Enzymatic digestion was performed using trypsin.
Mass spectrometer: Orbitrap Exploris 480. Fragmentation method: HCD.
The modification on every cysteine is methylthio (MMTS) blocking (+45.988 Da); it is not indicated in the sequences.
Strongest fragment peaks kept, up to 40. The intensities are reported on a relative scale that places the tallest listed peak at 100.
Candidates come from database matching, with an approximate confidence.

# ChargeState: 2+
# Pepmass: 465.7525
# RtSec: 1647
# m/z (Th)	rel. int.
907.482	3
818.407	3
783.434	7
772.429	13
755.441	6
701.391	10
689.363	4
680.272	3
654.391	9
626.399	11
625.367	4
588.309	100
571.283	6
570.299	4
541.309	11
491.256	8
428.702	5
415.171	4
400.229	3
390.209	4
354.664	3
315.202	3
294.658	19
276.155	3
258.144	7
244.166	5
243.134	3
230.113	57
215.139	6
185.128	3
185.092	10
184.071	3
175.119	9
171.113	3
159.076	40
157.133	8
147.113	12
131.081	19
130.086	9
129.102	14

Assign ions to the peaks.
175.119: y1 +R, 390.209: y3 +SQ, 491.256: y4 +T, 588.309: y5 +P, 294.658: y5(2+), 701.391: y6 +L, 772.429: y7 +A, 159.076: b2 +SA, 230.113: b3 +A, 570.299: y5-18, 571.283: y5-17, 131.081: a2, 157.133: int(AL-28), 185.128: int(AL)

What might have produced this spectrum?
1. SAALPTSQR | very strong, 99%

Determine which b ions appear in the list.
b2 and b3.